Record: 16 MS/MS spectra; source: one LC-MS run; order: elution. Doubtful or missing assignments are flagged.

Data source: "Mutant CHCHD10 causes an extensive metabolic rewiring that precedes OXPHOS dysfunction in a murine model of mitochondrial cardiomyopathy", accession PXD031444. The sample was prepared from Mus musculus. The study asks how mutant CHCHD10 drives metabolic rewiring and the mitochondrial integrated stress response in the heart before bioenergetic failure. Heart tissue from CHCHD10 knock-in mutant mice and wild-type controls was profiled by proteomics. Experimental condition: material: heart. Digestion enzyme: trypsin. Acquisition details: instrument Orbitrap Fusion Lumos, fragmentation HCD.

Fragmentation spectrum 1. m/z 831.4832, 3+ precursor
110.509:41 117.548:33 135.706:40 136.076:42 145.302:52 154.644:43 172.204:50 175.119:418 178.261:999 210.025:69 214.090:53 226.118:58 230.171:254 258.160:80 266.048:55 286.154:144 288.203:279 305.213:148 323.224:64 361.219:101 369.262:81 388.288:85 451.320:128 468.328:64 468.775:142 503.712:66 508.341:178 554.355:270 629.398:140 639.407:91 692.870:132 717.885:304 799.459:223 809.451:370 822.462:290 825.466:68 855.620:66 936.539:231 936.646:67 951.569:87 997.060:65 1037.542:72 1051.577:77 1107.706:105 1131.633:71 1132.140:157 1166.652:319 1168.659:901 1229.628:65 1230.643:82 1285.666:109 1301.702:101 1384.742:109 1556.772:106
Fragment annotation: y1 +R at 175.119, y5 at 936.539, y5++ at 468.775, y6 +D at 1051.577, y8 +AY at 1285.666, y9 +V at 1384.742, y9++ at 692.870, y11 +GD at 1556.772, b1++ +(+304.21)-K(+304.21) at 369.262, b3++ +VV at 468.328, b5 +GD at 1107.706, b5++ at 554.355, b7++ +VA at 639.407, y2-H2O at 286.154, parent-NH3+++ at 825.466, imm. Y at 136.076, whole tag at 305.213
First choice: (+304.21)-K(+304.21)VVGDVAYDEAK(+304.21)ER via the M+1 peak
Reliability: 99%
Mods: a TMTpro tag on the N-terminus, a TMTpro tag on K1 and a TMTpro tag on K12; Bonds covered: 8 of 13; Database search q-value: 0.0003; Measured neutral mass: 2491.428 Da (M+1 peak)

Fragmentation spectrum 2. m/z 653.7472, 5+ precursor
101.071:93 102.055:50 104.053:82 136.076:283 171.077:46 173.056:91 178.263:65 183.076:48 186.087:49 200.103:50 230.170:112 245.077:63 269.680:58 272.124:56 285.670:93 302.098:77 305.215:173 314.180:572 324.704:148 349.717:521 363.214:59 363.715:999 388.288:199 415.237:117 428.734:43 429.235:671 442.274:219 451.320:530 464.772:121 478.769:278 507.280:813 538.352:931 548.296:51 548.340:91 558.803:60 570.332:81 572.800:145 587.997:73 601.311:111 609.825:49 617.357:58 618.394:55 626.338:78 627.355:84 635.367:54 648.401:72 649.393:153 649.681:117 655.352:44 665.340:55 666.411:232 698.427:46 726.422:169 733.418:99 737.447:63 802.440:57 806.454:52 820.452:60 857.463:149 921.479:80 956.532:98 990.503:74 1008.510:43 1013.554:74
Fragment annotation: y1 +K(+304.21) at 451.320, y2 +S at 538.352, y2++ at 269.680, y3 +Q at 666.411, y4 +A at 737.447, b1 +(+304.21)-H at 442.274, b2 +Q at 570.332, b2++ at 285.670, b3 +G at 627.355, b3++ at 314.180, b4 +V at 726.422, b4++ at 363.715, b5 +M at 857.463, b5++ at 429.235, b6 +V at 956.532, b6++ at 478.769, b7 +G at 1013.554, b7++ at 507.280, b8++ +M at 572.800, b9++ +G at 601.311, b10++ +Q at 665.340, b11+++ +K(+304.21) at 587.997, b12+++ +D at 626.338, b13+++ +S at 655.352, y3-H2O at 648.401, y3-H2O++ at 324.704, a4 at 698.427, int. GD at 173.056, int. QG at 186.087, int. AQ at 200.103, int. DE at 245.077, int. VGD at 272.124, int. GDE at 302.098, int. K(+304.21)D at 548.340, int. K(+304.21)DS-H2O at 617.357, int. K(+304.21)DS at 635.367, int. GQK(+304.21)D at 733.418, imm. Q at 101.071, imm. E at 102.055, imm. M at 104.053, imm. Y at 136.076, whole tag at 305.215
First choice: (+304.21)-HQGVMVGMGQK(+304.21)DSYVGDEAQSK(+304.21) via the M+1 peak
Reliability: 99%
Mods: a TMTpro tag on the N-terminus, a TMTpro tag on K11 and a TMTpro tag on K22; Bonds covered: 17 of 21; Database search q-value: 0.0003; Measured neutral mass: 3263.700 Da (M+1 peak)

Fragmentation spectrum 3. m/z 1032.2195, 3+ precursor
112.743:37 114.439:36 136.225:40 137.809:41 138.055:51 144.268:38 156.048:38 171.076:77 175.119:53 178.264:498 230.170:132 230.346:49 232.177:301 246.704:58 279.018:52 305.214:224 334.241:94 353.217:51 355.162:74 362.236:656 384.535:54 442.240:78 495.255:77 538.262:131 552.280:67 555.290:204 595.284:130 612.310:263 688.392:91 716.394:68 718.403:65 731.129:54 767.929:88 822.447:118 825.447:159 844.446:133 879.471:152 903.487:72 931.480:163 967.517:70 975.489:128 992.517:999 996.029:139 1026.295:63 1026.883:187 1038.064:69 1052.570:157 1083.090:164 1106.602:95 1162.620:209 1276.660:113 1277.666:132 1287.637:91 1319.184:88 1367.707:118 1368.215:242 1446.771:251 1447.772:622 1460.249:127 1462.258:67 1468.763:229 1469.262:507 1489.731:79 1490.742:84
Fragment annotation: y1 +R at 175.119, y4 +P(+15.99)GP at 442.240, y5 +P(+15.99) at 555.290, y6 +G at 612.310, y8 +PI at 822.447, y9 +G at 879.471, y10 +P(+15.99) at 992.517, y12 +GL at 1162.620, y13 +N at 1276.660, y15 +GL at 1446.771, b1 +(+304.21)-G at 362.236, b5 at 716.394, b7 +AG at 844.446, b8 +S at 931.480, y5-NH3 at 538.262, y6-NH3 at 595.284, y10-NH3 at 975.489, a1 at 334.241, a5 at 688.392, a8 at 903.487, int. P(+15.99)G at 171.076, int. PP(+15.99)GS at 355.162, int. P(+15.99)GK(+304.21)D at 718.403, whole tag at 305.214, y13 isotope at 1277.666
First choice: (+304.21)-GPP(+15.99)GSAGSP(+15.99)GK(+304.21)DGLNGLP(+15.99)GPIGP(+15.99)P(+15.99)GPR
Reliability: 60%
Measured neutral mass: 3093.637 Da

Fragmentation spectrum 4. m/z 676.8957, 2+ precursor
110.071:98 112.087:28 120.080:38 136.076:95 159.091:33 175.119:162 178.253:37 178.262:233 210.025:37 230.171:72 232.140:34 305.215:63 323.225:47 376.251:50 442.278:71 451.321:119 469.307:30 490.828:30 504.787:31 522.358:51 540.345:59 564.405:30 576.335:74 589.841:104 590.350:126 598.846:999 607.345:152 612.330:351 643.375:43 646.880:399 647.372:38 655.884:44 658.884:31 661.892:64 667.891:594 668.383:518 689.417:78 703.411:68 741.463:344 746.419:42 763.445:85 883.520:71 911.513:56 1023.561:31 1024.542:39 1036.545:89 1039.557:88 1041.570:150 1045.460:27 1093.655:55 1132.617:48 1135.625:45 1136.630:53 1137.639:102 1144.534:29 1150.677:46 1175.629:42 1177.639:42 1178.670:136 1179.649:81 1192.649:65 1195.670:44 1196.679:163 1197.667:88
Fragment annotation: y1 +R at 175.119, y2 +G at 232.140, y4 +PI at 442.278, y7 +SLV at 741.463, b1 +(+304.21)-A at 376.251, b3 +VD(+21.98) at 612.330, b6 +SLV at 911.513, b9 +PIG at 1178.670, a6 at 883.520, a9 at 1150.677, parent-H2O++ at 667.891, parent-NH3++ at 668.383, imm. R-NH3 at 112.087, whole tag at 305.215
First choice: (+304.21)-AVDSLVPIGR, carrying a sodium ion in place of a proton (+21.982 Da) at an undetermined site
Reliability: 90%
Measured neutral mass: 1351.777 Da

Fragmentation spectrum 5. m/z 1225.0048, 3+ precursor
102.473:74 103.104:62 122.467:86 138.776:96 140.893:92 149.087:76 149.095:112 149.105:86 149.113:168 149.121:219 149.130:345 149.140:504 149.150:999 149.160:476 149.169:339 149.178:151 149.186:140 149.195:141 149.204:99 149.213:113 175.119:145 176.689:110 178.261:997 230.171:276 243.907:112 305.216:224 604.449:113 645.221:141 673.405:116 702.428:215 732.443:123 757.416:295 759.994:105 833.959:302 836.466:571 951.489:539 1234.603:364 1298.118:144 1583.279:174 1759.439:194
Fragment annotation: y1 +R at 175.119, y6 at 673.405, y7 +Y at 836.466, y8 +D at 951.489, y11 +PAD at 1234.603, y12++ +K(+304.21) at 833.959, b4 at 757.416, b7++ +K(+304.21)TL at 702.428, whole tag at 305.216
First choice: (+304.21)-SHIDK(+304.21)TLMLNEDK(+304.21)PADDYSAVLQR via the M+1 peak
Reliability: 90%
Mods: a TMTpro tag on the N-terminus, a TMTpro tag on K5 and a TMTpro tag on K13; Bonds covered: 8 of 23; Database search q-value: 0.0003; Measured neutral mass: 3671.993 Da (M+1 peak)

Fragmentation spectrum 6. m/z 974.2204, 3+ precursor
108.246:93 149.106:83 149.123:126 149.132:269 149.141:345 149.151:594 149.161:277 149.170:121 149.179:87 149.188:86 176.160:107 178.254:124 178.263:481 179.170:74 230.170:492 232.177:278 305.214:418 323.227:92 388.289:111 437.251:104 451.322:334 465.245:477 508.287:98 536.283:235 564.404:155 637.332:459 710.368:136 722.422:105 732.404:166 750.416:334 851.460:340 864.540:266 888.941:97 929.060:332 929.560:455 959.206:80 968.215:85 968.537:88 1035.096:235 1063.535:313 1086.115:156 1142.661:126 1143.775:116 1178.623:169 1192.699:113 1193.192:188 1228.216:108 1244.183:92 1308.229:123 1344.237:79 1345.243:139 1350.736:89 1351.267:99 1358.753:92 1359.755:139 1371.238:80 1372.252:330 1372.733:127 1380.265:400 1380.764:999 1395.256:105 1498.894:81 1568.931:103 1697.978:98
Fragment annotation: y1 +K(+304.21) at 451.322, y2 +L at 564.404, y4 +FK(+304.21) at 1143.775, y9++ at 864.540, y10++ +E at 929.060, y12++ +PD at 1035.096, y15++ +TIT at 1192.699, y16++ +A at 1228.216, b1 +(+304.21)-C(+57.02) at 465.245, b2 +A at 536.283, b3 +T at 637.332, b4 +I at 750.416, b5 +T at 851.460, b7 +PD at 1063.535, b10++ +EAR at 710.368, b13++ +VEE at 888.941, b15++ +FK(+304.21) at 1178.623, b4-H2O at 732.404, a1 at 437.251, a2 at 508.287, a4 at 722.422, parent-NH3+++ at 968.215, whole tag at 305.214, y10++ isotope at 929.560, y15++ isotope at 1193.192
First choice: (+304.21)-C(+57.02)ATITPDEARVEEFK(+304.21)LK(+304.21) via the M+1 peak
Reliability: 99%
Mods: a TMTpro tag on the N-terminus, carbamidomethylation on C1, a TMTpro tag on K15 and a TMTpro tag on K17; Bonds covered: 11 of 16; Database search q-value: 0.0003; Measured neutral mass: 2919.639 Da (M+1 peak)

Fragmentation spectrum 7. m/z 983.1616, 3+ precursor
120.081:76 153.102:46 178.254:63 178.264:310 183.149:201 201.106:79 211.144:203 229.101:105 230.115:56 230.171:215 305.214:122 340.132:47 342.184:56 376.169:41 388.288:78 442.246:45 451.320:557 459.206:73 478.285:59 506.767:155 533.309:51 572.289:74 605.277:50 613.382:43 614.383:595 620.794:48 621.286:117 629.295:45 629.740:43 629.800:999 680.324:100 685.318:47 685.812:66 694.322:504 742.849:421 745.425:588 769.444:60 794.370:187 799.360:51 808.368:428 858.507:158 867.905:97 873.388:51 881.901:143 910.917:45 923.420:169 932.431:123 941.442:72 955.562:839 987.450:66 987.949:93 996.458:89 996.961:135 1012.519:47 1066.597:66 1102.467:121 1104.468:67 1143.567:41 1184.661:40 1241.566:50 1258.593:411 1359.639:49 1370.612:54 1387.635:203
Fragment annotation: y1 +K(+304.21) at 451.320, y2 +Y at 614.383, y3 +M at 745.425, y4 +L at 858.507, y5 +P at 955.562, y5++ at 478.285, y7 +TQ at 1184.661, b4 at 769.444, b5++ +N at 442.246, b6 +E at 1012.519, b6++ at 506.767, b7 +M at 1143.567, b7++ at 572.289, b8 +D at 1258.593, b8++ at 629.800, b9 +E at 1387.635, b9++ at 694.322, b10++ +P at 742.849, b11++ +M at 808.368, b12++ +F at 881.901, b13++ +T at 932.431, b14++ +Q at 996.458, y6-NH3 at 1066.597, b8-NH3 at 1241.566, b8-H2O++ at 620.794, b8-NH3++ at 621.286, b9-NH3 at 1370.612, b9-H2O++ at 685.318, b9-NH3++ at 685.812, b11-H2O++ at 799.360, b12-NH3++ at 873.388, b13-H2O++ at 923.420, b14-H2O++ at 987.450, b14-NH3++ at 987.949, a9 at 1359.639, int. PL-CO at 183.149, int. PM-CO at 201.106, int. PL at 211.144, int. PM at 229.101, int. TQ at 230.115, int. PLM at 342.184, int. PMF at 376.169, int. PMFTQ at 605.277, imm. F at 120.081, whole tag at 305.214, b14++ isotope at 996.961
First choice: (+304.21)-RNGHNEMDEPMFTQPLMYK(+304.21) via the M+1 peak
Reliability: 99%
Mods: a TMTpro tag on the N-terminus and a TMTpro tag on K19; Bonds covered: 15 of 18; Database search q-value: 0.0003; Measured neutral mass: 2946.463 Da (M+1 peak)

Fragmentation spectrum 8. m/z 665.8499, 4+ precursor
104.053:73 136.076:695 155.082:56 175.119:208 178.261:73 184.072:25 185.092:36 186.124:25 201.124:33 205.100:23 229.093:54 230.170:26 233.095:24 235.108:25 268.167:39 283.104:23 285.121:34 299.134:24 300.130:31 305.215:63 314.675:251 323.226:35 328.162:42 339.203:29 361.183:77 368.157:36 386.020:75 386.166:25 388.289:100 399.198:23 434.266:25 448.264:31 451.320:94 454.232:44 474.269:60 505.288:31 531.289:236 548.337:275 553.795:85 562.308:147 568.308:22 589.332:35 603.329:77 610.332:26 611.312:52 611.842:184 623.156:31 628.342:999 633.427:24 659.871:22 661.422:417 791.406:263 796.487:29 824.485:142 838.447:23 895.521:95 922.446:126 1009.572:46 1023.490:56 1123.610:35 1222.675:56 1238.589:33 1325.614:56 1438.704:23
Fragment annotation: y1 +R at 175.119, y3 +AD at 361.183, y4 +I at 474.269, y5 +G at 531.289, y6 +P at 628.342, y6++ at 314.675, y7 +Y at 791.406, y8 +M at 922.446, y9 +T at 1023.490, y12 +GGT at 1238.589, y13 +S at 1325.614, y14 +L at 1438.704, b2 +K(+304.21)D at 548.337, b3 +L at 661.422, b4 +Y at 824.485, b5 +A at 895.521, b5++ at 448.264, b6 +N at 1009.572, b6++ at 505.288, b7 +N at 1123.610, b7++ at 562.308, b8 +V at 1222.675, b8++ at 611.842, y6-H2O at 610.332, y6-NH3 at 611.312, b7-NH3++ at 553.795, b8-NH3++ at 603.329, b9-NH3++ at 659.871, a3 at 633.427, a4 at 796.487, int. PG at 155.082, int. LS at 201.124, int. TM-CO at 205.100, int. NN at 229.093, int. TM at 233.095, int. YA at 235.108, int. PGI at 268.167, int. ANN at 300.130, int. NNV at 328.162, int. PGIA at 339.203, int. ANNV at 399.198, int. PGIAD at 454.232, imm. M at 104.053, imm. Y at 136.076, whole tag at 305.215
First choice: K(+304.21)DLYANNVLSGGTTMYPGIADR
Reliability: 99%
Mods: a TMTpro tag on K1; Bonds covered: 17 of 21; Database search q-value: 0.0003; Measured neutral mass: 2659.370 Da

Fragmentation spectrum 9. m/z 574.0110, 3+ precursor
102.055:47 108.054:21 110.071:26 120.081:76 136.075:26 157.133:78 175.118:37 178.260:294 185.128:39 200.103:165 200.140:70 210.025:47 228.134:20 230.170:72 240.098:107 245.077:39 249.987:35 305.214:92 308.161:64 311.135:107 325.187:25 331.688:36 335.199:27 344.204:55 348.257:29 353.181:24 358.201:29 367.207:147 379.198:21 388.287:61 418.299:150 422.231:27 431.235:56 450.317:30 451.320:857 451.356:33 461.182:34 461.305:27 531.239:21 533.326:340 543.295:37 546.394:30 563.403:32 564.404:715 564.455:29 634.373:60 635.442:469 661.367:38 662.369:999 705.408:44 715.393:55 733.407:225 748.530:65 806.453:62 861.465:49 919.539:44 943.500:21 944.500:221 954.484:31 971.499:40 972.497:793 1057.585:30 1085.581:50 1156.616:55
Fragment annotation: y1 +K(+304.21) at 451.320, y2 +L at 564.404, y3 +A at 635.442, y4 +L at 748.530, b1 +(+304.21)-L at 418.299, b2 +D at 533.326, b3 +E at 662.369, b4 +A at 733.407, b6 +E(-18.01)Q at 972.497, b7 +L at 1085.581, b8 +A at 1156.616, y2-H2O at 546.394, b4-H2O at 715.393, b6-H2O at 954.484, a3 at 634.373, a4 at 705.408, a6 at 944.500, a7 at 1057.585, int. LA-CO at 157.133, int. LA at 185.128, int. E(-18.01)Q at 240.098, int. DE at 245.077, int. AE(-18.01)Q at 311.135, int. E(-18.01)QL at 353.181, imm. E at 102.055, whole tag at 305.214
First choice: (+304.21)-LDEAE(-18.01)QLALK(+304.21)
Reliability: 40%
Other contenders: (+304.21)-LDEAE(-18.01)QIALK(+304.21) (40%); (+304.21)-LDEAQE(-18.01)LALK(+304.21) (5%)
Measured neutral mass: 1719.011 Da

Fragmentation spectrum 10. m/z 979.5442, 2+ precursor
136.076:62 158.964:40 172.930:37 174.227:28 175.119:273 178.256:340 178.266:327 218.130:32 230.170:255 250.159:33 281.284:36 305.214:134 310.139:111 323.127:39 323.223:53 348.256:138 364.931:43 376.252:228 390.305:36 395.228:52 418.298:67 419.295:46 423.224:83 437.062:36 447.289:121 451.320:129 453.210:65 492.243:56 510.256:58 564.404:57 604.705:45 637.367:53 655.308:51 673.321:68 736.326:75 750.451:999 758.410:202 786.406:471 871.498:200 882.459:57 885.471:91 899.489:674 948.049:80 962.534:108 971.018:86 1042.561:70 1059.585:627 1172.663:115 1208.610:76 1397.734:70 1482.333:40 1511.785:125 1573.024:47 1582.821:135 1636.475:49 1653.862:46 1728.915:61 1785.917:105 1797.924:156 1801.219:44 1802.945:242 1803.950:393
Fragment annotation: y1 +R at 175.119, y5 at 637.367, y6 +L at 750.451, y8 +PD at 962.534, y9 +P at 1059.585, y10 +L at 1172.663, y13 +N(-17.03)GA at 1397.734, y14 +N at 1511.785, y15 +A at 1582.821, b1 +(+304.21)-A at 376.252, b2 +A at 447.289, b6 at 786.406, b7 +L at 899.489, y9-NH3 at 1042.561, b7-NH3 at 882.459, a1 at 348.256, a2 at 419.295, a6 at 758.410, a7 at 871.498, parent-NH3++ at 971.018, int. PPD at 310.139, int. LPPD at 423.224, int. PPDLS at 510.256, int. PPDLSY at 673.321, imm. Y at 136.076, whole tag at 305.214
First choice: (+304.21)-AANN(-17.03)GALPPDLSYIVR
Reliability: 25%
Other contenders: (+304.21)-AAN(-17.03)NGALPPDLSYIVR (15%)
Measured neutral mass: 1957.074 Da

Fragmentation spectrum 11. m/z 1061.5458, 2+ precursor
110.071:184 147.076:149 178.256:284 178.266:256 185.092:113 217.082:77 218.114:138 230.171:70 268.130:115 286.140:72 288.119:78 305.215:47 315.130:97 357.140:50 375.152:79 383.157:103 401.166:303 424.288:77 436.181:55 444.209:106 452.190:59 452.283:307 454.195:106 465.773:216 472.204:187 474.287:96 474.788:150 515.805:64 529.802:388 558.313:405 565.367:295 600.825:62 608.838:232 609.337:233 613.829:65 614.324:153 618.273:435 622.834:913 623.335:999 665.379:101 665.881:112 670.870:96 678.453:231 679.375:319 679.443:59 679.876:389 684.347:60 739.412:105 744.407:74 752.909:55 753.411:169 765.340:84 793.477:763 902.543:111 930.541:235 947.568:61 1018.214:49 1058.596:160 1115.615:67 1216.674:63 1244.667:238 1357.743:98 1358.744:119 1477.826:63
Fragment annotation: y1 +Q at 147.076, y2 +A at 218.114, y6 at 618.273, y7 +F at 765.340, b1 +(+304.21)-F at 452.283, b2 +L at 565.367, b3 +L at 678.453, b4 +D at 793.477, b5 +H at 930.541, b6 +Q at 1058.596, b7 +G at 1115.615, b8 +E at 1244.667, b8++ at 622.834, b9 +L at 1357.743, b9++ at 679.375, b10++ +F at 752.909, y3-H2O at 315.130, b8-H2O++ at 613.829, b8-NH3++ at 614.324, a1 at 424.288, a5 at 902.543, int. PS at 185.092, int. TD at 217.082, int. PST-H2O at 268.130, int. PST at 286.140, int. TDA at 288.119, int. STDA at 375.152, int. PSTD at 401.166, int. HQGE at 452.190, int. PSTDA at 472.204, imm. H at 110.071, whole tag at 305.215, b8++ isotope at 623.335, b9++ isotope at 679.876, b9 isotope at 1358.744
First choice: (+304.21)-FLLDHQGELFPSTDAQ
Reliability: 99%
Mods: a TMTpro tag on the N-terminus; Bonds covered: 12 of 15; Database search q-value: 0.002; Measured neutral mass: 2121.077 Da

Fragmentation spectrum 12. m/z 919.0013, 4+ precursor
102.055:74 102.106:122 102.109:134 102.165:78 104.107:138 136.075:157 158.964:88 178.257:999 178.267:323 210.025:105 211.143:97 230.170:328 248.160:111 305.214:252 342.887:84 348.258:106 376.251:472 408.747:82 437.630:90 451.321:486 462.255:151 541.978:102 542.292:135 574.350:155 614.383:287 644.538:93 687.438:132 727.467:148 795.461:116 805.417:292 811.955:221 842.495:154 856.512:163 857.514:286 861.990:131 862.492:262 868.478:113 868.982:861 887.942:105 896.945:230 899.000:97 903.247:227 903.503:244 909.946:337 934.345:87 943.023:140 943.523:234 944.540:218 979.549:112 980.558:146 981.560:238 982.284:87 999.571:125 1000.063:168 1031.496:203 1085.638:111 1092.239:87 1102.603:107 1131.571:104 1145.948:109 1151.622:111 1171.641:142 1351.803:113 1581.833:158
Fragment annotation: y1 +K(+304.21) at 451.321, y2 +Y at 614.383, y3 +L at 727.467, y4 +D at 842.495, b1 +(+304.21)-A at 376.251, b3 +PT at 574.350, b4 +I at 687.438, b6 +EQ at 944.540, b9++ +MK(+304.21)D at 811.955, b11++ +VY at 943.023, b12++ +I at 999.571, a1 at 348.258, imm. E at 102.055, imm. Y at 136.075, whole tag at 305.214, b11++ isotope at 943.523
First choice: (+304.21)-APTIEQMK(+304.21)DVYIVQDLM(+15.99)ETDLYK(+304.21) via the M+1 peak
Reliability: 98%
Mods: a TMTpro tag on the N-terminus, a TMTpro tag on K8, oxidation on M17 and a TMTpro tag on K23; Bonds covered: 11 of 22; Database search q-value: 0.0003; Measured neutral mass: 3671.976 Da (M+1 peak)

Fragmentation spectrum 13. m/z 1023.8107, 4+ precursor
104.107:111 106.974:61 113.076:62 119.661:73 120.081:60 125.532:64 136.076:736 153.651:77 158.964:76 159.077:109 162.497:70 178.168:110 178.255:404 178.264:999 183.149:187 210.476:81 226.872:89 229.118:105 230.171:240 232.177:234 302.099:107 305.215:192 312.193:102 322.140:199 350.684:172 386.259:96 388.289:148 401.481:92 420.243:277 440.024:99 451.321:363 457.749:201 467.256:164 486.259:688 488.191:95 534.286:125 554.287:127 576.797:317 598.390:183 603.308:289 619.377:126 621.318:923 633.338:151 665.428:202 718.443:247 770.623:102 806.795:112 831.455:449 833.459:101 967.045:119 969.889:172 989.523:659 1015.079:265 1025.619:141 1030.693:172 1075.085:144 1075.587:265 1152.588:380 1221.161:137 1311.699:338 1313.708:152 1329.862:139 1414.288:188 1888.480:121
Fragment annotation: y1 +K(+304.21) at 451.321, y2 +F at 598.390, y3 +K(+304.21) at 1030.693, y5 +WI at 1329.862, y5++ at 665.428, b1 +(+304.21)-D at 420.243, b3 +GG at 534.286, b4 +S at 621.318, b6 +PI at 831.455, b8 +TG at 989.523, b9 +Y at 1152.588, b4-H2O at 603.308, int. EGD at 302.099, int. PIT at 312.193, int. TGY at 322.140, imm. F at 120.081, imm. Y at 136.076, whole tag at 305.215
First choice: (+304.21)-DGGSPITGYLVEYQEEGDK(+304.21)DWIK(+304.21)FK(+304.21) via the M+1 peak
Reliability: 85%
Mods: a TMTpro tag on the N-terminus, a TMTpro tag on K19, a TMTpro tag on K23 and a TMTpro tag on K25; Bonds covered: 10 of 24; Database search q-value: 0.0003; Measured neutral mass: 4091.214 Da (M+1 peak)

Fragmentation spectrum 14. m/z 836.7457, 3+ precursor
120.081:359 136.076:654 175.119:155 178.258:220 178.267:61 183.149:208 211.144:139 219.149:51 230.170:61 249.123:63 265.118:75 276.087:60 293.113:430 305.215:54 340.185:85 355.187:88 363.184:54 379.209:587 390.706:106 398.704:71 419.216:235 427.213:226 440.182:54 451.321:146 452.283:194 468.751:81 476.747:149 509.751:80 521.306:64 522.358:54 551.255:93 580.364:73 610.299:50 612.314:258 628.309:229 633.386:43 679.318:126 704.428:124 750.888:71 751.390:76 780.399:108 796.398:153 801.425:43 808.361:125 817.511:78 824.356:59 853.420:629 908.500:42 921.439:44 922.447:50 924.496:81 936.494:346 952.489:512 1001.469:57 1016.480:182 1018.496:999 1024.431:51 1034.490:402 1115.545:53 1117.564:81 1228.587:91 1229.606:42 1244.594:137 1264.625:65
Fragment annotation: y1 +R at 175.119, y3 +GF at 379.209, y5 +GD at 551.255, y6 +Q at 679.318, y7 +E at 808.361, y8 +L at 921.439, y9 +P at 1018.496, y9++ at 509.751, y10 +V at 1117.564, y11 +F at 1264.625, b1 +(+304.21)-F at 452.283, b2 +C(+57.02) at 612.314, b4 +P(+15.99)A at 796.398, b5 +G at 853.420, b6 +V at 952.489, b7 +Y at 1115.545, b8 +E at 1244.594, y9-NH3 at 1001.469, a6 at 924.496, int. PL-CO at 183.149, int. PL at 211.144, int. YE-CO at 265.118, int. YE at 293.113, int. PLE at 340.185, int. YEF at 440.182, imm. F at 120.081, imm. Y at 136.076, whole tag at 305.215, y8 isotope at 922.447
First choice: (+304.21)-FC(+57.02)P(+15.99)AGVYEFVPLEQGDGFR
Reliability: 75%
Measured neutral mass: 2507.215 Da

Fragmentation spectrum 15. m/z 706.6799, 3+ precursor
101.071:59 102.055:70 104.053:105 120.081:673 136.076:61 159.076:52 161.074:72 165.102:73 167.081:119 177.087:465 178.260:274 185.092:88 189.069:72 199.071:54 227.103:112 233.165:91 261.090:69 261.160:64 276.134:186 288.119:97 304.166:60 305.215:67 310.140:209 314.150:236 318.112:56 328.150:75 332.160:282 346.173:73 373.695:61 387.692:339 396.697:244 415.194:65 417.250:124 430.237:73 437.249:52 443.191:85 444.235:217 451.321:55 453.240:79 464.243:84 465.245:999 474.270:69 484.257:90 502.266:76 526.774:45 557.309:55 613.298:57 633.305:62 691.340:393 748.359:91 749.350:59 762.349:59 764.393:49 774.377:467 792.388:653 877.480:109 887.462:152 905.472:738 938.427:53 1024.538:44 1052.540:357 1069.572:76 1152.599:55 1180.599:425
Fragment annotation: y2 +SA at 177.087, y9 at 938.427, b1 +(+304.21)-C(+57.02) at 465.245, b3 +PE at 691.340, b4 +T at 792.388, b5 +L at 905.472, b6 +F at 1052.540, b7 +Q at 1180.599, y2-H2O at 159.076, y3-H2O at 288.119, b4-H2O at 774.377, b5-H2O at 887.462, a1 at 437.249, a4 at 764.393, a5 at 877.480, a6 at 1024.538, a7 at 1152.599, int. GM-CO at 161.074, int. PS-H2O at 167.081, int. PS at 185.092, int. GM at 189.069, int. PE at 227.103, int. LF-CO at 233.165, int. ME at 261.090, int. LF at 261.160, int. FQ at 276.134, int. PET-H2O at 310.140, int. PSF-H2O at 314.150, int. GME at 318.112, int. PET at 328.150, int. PSF at 332.160, int. PSFIG at 502.266, int. PSFIGM at 633.305, imm. Q at 101.071, imm. E at 102.055, imm. M at 104.053, imm. F at 120.081, whole tag at 305.215
First choice: (+304.21)-C(+57.02)PETLFQPSFIGMESA
Reliability: 90%
Mods: a TMTpro tag on the N-terminus and carbamidomethylation on C1; Bonds covered: 7 of 15; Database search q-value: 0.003; Measured neutral mass: 2117.018 Da

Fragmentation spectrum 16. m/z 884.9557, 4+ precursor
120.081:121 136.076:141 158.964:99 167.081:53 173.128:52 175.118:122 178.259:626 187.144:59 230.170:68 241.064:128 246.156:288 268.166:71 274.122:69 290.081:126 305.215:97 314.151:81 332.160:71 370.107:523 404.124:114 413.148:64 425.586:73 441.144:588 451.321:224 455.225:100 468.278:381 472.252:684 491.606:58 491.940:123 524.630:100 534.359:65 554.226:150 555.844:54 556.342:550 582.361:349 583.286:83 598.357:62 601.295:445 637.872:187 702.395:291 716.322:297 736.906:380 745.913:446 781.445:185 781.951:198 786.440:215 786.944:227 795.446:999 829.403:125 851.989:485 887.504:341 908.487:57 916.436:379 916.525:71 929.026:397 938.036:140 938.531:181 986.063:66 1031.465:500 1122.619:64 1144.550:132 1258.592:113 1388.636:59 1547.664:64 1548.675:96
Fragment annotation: y1 +R at 175.118, y2 +A at 246.156, y4 +PE at 472.252, y5 +E at 601.295, y6 +D at 716.322, y7 +L at 829.403, y8 +S at 916.436, y9 +D at 1031.465, y10 +L at 1144.550, y11 +N at 1258.592, y13 +C(+57.02)E at 1547.664, b1 +(+304.21)-Y at 468.278, b4++ +PNK(+304.21) at 556.342, b5++ +Y at 637.872, b6++ +E at 702.395, b7++ +S at 745.913, b8++ +V at 795.446, b9++ +I at 851.989, b10++ +A at 887.504, b11++ +T at 938.036, y4-NH3 at 455.225, y5-H2O at 583.286, b7-H2O++ at 736.906, b8-H2O++ at 786.440, b11-H2O++ at 929.026, b12-NH3++ at 986.063, int. LC(+57.02) at 274.122, int. C(+57.02)E at 290.081, int. C(+57.02)EN at 404.124, imm. Y at 136.076, whole tag at 305.215, b8-H2O++ isotope at 786.944, b11++ isotope at 938.531, y13 isotope at 1548.675
First choice: (+304.21)-YPNK(+304.21)YESVIATLC(+57.02)ENLDSLDEPEAR via the M+2 peak
Reliability: 99%
Mods: a TMTpro tag on the N-terminus, a TMTpro tag on K4 and carbamidomethylation on C13; Bonds covered: 20 of 24; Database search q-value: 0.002; Measured neutral mass: 3535.794 Da (M+2 peak)